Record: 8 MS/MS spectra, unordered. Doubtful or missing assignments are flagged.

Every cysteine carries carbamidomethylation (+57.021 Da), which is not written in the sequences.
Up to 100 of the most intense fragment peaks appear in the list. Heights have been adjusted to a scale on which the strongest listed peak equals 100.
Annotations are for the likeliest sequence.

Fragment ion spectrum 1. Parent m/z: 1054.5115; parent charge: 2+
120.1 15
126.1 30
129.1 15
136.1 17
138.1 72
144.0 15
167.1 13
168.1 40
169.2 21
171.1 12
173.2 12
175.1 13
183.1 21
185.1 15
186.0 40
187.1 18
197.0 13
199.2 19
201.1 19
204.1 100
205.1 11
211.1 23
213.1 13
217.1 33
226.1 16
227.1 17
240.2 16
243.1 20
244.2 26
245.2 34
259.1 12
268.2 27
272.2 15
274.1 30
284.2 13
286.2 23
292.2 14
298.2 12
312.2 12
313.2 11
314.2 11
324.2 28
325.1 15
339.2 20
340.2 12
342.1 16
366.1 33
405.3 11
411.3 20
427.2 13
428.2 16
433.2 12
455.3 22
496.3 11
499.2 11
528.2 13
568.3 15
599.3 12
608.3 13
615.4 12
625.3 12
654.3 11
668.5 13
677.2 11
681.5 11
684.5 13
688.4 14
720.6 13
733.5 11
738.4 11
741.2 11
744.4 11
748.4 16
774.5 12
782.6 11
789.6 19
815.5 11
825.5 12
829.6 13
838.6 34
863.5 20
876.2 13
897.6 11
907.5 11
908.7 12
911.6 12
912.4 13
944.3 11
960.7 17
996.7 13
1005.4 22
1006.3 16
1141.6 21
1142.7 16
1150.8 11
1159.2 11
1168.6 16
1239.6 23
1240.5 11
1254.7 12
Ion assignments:
| m/z | ion |
|---|---|
| 244.2 | y2 +PK |
| 411.3 | y3 +S(ph) |
| 625.3 | y5 +VD |
| 1005.4 | y8 +ENH |
| 1239.6 | y10 +SF |
| 838.6 | y14(2+) |
| 960.7 | y16(2+) +PF |
| 286.2 | b3 +TSP |
| 433.2 | b4 +F |
| 129.1 | y1-H2O |
| 608.3 | y5-NH3 |
| 744.4 | y6-H2O |
| 907.5 | y8-H3PO4 |
| 1141.6 | y10-H3PO4 |
| 1254.7 | y11-H3PO4 |
| 171.1 | b2-H2O |
| 268.2 | b3-H2O |
| 405.3 | a4 |
| 615.4 | a6 |
| 120.1 | Imm-F |
| 1006.3 | y8 M+1 |
| 1142.7 | y10-H3PO4 M+1 |
| 1240.5 | y10 M+1 |
What it could be:
1. TSPFPILLSFENHVDS(ph)PK - confident
Bonds covered: 8 of 17
From protein: 1-phosphatidylinositol 4,5-bisphosphate phosphodiesterase beta-1 (PLCB1, Q9NQ66)
Position in protein: 402-419

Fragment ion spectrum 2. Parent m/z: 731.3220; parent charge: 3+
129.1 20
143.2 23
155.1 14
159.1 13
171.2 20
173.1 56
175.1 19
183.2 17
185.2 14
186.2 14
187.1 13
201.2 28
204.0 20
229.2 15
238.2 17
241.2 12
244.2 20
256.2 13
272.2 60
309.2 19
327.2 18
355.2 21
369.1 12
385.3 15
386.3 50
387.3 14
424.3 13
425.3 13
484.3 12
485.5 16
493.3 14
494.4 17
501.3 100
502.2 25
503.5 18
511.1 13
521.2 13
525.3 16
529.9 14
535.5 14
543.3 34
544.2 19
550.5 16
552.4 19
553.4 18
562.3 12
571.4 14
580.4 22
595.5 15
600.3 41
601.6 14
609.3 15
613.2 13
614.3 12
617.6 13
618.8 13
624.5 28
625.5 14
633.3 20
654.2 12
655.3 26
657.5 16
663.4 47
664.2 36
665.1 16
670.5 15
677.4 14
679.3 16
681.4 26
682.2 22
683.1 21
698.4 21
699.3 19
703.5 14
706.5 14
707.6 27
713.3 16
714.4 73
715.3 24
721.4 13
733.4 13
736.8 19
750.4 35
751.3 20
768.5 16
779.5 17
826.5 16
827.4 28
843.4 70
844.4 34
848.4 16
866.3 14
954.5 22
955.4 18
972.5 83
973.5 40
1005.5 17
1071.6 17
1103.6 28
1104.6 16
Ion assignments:
| m/z | ion |
|---|---|
| 175.1 | y1 +R |
| 272.2 | y2 +P |
| 386.3 | y3 +N |
| 501.3 | y4 +D |
| 600.3 | y5 +V |
| 714.4 | y6 +N |
| 843.4 | y7 +E |
| 972.5 | y8 +E |
| 1071.6 | y9 +V |
| 707.6 | y13(2+) |
| 171.2 | b2 +GL |
| 866.3 | b8 |
| 484.3 | y4-NH3 |
| 954.5 | y8-H2O |
| 327.2 | b4-H3PO4 |
| 848.4 | b8-H2O |
| 143.2 | a2 |
| 387.3 | y3 M+1 |
| 502.2 | y4 M+1 |
| 715.3 | y6 M+1 |
| 844.4 | y7 M+1 |
| 973.5 | y8 M+1 |
What it could be:
1. GLSS(ph)PEQSPGTVEENVDNPR - tentative
2. GLSSPEQS(ph)PGTVEENVDNPR - tentative
3. GLS(ph)SPEQSPGTVEENVDNPR - doubtful
From protein: Ras-specific guanine nucleotide-releasing factor 2 (RASGRF2, O14827)
Position in protein: 791-810

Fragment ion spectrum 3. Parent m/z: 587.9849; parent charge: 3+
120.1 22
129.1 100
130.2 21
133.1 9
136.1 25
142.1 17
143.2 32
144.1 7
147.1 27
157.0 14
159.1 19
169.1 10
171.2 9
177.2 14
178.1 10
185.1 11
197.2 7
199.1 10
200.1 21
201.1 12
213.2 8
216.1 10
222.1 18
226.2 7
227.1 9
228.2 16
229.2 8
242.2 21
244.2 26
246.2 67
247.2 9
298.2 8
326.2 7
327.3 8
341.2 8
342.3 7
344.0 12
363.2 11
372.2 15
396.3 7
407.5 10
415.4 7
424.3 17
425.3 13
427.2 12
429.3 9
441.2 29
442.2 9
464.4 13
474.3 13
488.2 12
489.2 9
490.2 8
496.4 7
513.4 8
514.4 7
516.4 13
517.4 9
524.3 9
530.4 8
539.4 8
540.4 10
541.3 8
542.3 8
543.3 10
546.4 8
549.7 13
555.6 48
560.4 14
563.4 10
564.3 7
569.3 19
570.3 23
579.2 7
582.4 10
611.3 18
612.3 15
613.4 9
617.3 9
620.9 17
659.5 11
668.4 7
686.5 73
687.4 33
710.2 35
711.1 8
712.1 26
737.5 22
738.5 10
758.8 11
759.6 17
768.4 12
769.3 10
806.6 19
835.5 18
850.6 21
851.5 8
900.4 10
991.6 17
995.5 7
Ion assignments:
| m/z | ion |
|---|---|
| 147.1 | y1 +K |
| 246.2 | y2 +V |
| 474.3 | y4 +LD |
| 686.5 | y6 +PD |
| 464.4 | y8(2+) +LK |
| 242.2 | b2 +KL |
| 539.4 | b5 +SLP |
| 835.5 | b7 +T(ph)D |
| 758.8 | b13(2+) |
| 129.1 | y1-H2O |
| 228.2 | y2-H2O |
| 712.1 | y13-H3PO4(2+) |
| 424.3 | b4-H2O |
| 737.5 | b7-H3PO4 |
| 850.6 | b8-H3PO4 |
| 710.2 | b13-H3PO4(2+) |
| 555.6 | parent-H3PO4(3+) |
| 687.4 | y6 M+1 |
| 738.5 | b7-H3PO4 M+1 |
| 851.5 | b8-H3PO4 M+1 |
What it could be:
1. KLSLPT(ph)DLKPDLDVK - leaning
2. KLS(ph)LPTDLKPDLDVK - doubtful
From protein: Syntaxin-binding protein 5 (STXBP5, Q5T5C0)
Position in protein: 757-771

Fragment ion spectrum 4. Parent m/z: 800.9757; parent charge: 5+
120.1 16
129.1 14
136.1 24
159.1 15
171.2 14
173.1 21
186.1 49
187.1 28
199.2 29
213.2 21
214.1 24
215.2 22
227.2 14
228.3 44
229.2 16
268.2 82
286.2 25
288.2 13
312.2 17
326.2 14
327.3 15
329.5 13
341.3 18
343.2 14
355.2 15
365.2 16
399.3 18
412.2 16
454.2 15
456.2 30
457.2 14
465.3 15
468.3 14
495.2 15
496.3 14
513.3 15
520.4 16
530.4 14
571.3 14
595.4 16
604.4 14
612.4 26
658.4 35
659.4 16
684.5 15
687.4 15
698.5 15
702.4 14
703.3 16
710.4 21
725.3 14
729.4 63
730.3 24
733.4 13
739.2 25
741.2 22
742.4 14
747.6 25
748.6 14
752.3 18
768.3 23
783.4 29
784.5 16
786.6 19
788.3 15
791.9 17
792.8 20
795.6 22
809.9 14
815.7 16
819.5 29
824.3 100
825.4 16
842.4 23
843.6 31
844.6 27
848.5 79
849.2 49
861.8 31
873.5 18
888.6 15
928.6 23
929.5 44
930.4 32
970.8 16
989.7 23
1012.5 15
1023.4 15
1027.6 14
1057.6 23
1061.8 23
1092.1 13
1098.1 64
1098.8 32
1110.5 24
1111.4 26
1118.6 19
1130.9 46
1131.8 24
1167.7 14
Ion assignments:
| m/z | ion |
|---|---|
| 456.2 | y4 |
| 571.3 | y5 +D |
| 658.4 | y6 +S |
| 729.4 | y7 +A |
| 842.4 | y8 +L |
| 929.5 | y9 +S |
| 1057.6 | y10 +Q |
| 173.1 | b2 +AT |
| 286.2 | b3 +L |
| 399.3 | b4 +L |
| 513.3 | b5 +N |
| 612.4 | b6 +V |
| 739.2 | b14(2+) |
| 268.2 | b3-H2O |
| 595.4 | b6-NH3 |
| 1098.1 | y30(3+) or y31-H3PO4(3+) |
| 1130.9 | y31(3+) or y32-H3PO4(3+) |
| 659.4 | y6 M+1 |
| 730.3 | y7 M+1 |
| 930.4 | y9 M+1 |
What it could be:
1. ATLLNVPDLSDSIHSANASERDDIS(ph)EIQSLASDHSGR - tentative
2. ATLLNVPDLS(ph)DSIHSANASERDDISEIQSLASDHSGR - doubtful
3. ATLLNVPDLSDS(ph)IHSANASERDDISEIQSLASDHSGR - doubtful
4. ATLLNVPDLSDSIHS(ph)ANASERDDISEIQSLASDHSGR - doubtful
From protein: Tight junction protein 1 (TJP1, Q07157)
Position in protein: 266-302

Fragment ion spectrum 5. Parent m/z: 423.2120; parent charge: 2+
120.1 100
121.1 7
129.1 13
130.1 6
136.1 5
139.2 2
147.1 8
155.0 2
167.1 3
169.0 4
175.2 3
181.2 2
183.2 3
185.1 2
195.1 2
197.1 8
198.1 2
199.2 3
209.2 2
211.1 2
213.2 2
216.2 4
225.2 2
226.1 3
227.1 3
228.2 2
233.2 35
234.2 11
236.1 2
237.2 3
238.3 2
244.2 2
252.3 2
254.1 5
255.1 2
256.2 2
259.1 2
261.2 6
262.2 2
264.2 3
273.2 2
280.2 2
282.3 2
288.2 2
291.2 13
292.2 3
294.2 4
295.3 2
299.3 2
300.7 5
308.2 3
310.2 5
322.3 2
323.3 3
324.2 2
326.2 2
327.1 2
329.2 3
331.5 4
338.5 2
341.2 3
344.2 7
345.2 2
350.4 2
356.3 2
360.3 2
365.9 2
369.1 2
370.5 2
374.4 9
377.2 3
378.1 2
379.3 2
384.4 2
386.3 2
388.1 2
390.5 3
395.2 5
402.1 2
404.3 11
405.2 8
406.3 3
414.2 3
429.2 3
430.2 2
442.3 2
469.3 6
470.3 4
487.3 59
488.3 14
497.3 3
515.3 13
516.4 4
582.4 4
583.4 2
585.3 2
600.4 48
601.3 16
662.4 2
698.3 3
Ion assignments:
| m/z | ion |
|---|---|
| 147.1 | y1 +K |
| 234.2 | y2 +S |
| 291.2 | y3 +G |
| 404.3 | y4 +L |
| 585.3 | y5 +T(ph) |
| 698.3 | y6 +L |
| 261.2 | b2 +FL |
| 129.1 | y1-H2O |
| 216.2 | y2-H2O |
| 487.3 | y5-H3PO4 |
| 600.4 | y6-H3PO4 |
| 344.2 | b3-H3PO4 |
| 233.2 | a2 |
| 374.4 | parent-H3PO4(2+) |
| 488.3 | y5-H3PO4 M+1 |
What it could be:
1. FLT(ph)LGSK - confident
Bonds covered: 6 of 6

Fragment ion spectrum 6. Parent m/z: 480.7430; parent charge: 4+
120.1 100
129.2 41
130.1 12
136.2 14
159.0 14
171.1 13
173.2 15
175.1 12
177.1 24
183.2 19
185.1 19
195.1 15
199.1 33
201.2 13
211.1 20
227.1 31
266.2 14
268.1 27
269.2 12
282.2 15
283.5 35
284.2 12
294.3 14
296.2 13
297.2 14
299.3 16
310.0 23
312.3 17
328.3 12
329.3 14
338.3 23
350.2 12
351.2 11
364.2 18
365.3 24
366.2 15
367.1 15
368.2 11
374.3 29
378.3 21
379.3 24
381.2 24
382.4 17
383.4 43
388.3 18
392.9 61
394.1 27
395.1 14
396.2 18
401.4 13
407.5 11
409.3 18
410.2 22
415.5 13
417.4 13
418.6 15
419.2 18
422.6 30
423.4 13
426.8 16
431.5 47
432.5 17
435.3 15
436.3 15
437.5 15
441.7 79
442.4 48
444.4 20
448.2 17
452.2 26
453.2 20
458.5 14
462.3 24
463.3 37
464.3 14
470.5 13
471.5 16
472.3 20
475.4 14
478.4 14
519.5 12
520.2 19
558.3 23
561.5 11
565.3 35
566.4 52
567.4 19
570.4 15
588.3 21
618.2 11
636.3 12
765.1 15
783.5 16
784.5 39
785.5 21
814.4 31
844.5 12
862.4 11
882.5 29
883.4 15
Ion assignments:
| m/z | ion |
|---|---|
| 175.1 | y1 +R |
| 338.3 | y2 +Y |
| 266.2 | b2 +KH |
| 365.3 | b3 +V |
| 478.4 | b4 +L |
| 783.5 | b7 +FGT |
| 470.5 | b9(2+) +VG |
| 422.6 | b12(3+) +VPE |
| 558.3 | y4-H3PO4 |
| 784.5 | y6-H3PO4 |
| 441.7 | b8(2+) or y6(2+) |
| 882.5 | b8 or y6 |
| 120.1 | Imm-F |
| 136.2 | Imm-Y |
What it could be:
1. KHVLFGTVGVPEHT(ph)YR - confident
Bonds covered: 8 of 15
From protein: Thy-1 membrane glycoprotein (THY1, P04216)
Position in protein: 60-75

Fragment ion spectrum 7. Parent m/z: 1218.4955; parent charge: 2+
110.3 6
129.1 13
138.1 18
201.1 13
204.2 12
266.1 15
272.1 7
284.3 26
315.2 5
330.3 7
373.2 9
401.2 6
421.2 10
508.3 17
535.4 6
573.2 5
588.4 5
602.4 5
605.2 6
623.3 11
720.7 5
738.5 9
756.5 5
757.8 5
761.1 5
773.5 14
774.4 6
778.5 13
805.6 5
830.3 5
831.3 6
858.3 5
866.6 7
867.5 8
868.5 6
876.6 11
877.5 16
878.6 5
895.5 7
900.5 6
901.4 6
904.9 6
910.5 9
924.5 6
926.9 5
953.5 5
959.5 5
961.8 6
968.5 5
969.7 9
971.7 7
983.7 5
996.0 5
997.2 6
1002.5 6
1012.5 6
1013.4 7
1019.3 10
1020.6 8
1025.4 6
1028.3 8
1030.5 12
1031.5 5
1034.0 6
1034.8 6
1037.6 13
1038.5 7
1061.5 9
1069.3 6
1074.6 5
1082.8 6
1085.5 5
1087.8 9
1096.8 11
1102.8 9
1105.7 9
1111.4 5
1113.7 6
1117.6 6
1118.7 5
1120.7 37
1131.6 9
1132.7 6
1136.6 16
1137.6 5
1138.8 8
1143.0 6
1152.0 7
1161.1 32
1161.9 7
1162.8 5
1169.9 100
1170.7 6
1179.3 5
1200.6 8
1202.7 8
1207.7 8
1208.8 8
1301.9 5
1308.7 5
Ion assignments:
| m/z | ion |
|---|---|
| 284.3 | y2 +HK |
| 421.2 | y3 +H |
| 508.3 | y4 +S |
| 623.3 | y5 +D |
| 738.5 | y6 +D |
| 867.5 | y7 +E |
| 968.5 | y8 +T |
| 201.1 | b2 +AE |
| 272.1 | b3 +A |
| 401.2 | b4 +E |
| 773.5 | b7 +ENE |
| 1030.5 | b9 +KE |
| 1131.6 | b10 +T |
| 1202.7 | b11 +A |
| 129.1 | y1-H2O |
| 266.1 | y2-H2O |
| 1037.6 | y9-H3PO4 |
| 1136.6 | y10-H3PO4 |
| 1207.7 | y11-H3PO4 |
| 1308.7 | y12-H3PO4 |
| 969.7 | y17-H3PO4(2+) |
| 1012.5 | b9-H2O |
| 1013.4 | b9-NH3 |
| 1096.8 | b20-H3PO4(2+) |
| 373.2 | a4 |
| 1002.5 | a9 |
| 1169.9 | parent-H3PO4(2+) |
| 110.3 | Imm-H |
| 774.4 | b7 M+1 |
| 868.5 | y7 M+1 |
| 1031.5 | b9 M+1 |
| 1038.5 | y9-H3PO4 M+1 |
| 1132.7 | b10 M+1 |
| 1137.6 | y10-H3PO4 M+1 |
What it could be:
1. AEAEENEKETAVS(ph)TEDDSHHK - leaning
2. AEAEENEKETAVST(ph)EDDSHHK - doubtful
From protein: SPARC-like protein 1 (SPARCL1, Q14515)
Position in protein: 47-67

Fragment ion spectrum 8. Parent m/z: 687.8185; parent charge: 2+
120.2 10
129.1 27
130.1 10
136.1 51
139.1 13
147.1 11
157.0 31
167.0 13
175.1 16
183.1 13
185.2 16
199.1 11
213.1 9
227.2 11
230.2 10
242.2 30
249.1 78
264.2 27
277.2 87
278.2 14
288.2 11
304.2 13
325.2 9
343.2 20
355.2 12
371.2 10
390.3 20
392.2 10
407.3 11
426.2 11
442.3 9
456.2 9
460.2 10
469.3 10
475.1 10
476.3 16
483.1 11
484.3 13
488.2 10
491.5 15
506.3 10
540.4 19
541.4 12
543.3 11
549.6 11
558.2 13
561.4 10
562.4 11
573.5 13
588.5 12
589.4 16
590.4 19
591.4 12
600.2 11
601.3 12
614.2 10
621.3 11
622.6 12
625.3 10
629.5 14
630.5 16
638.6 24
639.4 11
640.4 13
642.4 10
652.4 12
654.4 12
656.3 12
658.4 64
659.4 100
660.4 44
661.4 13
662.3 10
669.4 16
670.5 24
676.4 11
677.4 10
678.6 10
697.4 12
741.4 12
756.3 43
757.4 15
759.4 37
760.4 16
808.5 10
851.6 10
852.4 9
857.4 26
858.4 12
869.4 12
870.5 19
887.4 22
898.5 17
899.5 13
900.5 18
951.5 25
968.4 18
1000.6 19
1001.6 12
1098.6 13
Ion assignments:
| m/z | ion |
|---|---|
| 175.1 | y1 +R |
| 304.2 | y2 +E |
| 558.2 | y4 +SS(ph) |
| 659.4 | y5 +T |
| 756.3 | y6 +P |
| 857.4 | y7 +T |
| 1098.6 | y9 +LQ |
| 277.2 | b2 +LY |
| 390.3 | b3 +L |
| 157.0 | y1-H2O |
| 460.2 | y4-H3PO4 |
| 658.4 | y6-H3PO4 |
| 759.4 | y7-H3PO4 |
| 968.4 | y8-NH3 |
| 1000.6 | y9-H3PO4 |
| 601.3 | b5-H2O |
| 249.1 | a2 |
| 887.4 | y8-H3PO4 or b8-NH3 |
| 136.1 | Imm-Y |
| 660.4 | y5 M+1 |
| 757.4 | y6 M+1 |
| 760.4 | y7-H3PO4 M+1 |
| 858.4 | y7 M+1 |
| 1001.6 | y9-H3PO4 M+1 |
What it could be:
1. LYLQTPTSS(ph)ER - leaning
2. LYLQTPTS(ph)SER - doubtful
From protein: Ankyrin-2 (ANK2, Q01484)
Position in protein: 3810-3820

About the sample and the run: The sample is from Homo sapiens. Note that the instrument was Orbitrap Fusion Lumos. Fragment masses are of low resolution, good to about 0.5 m/z.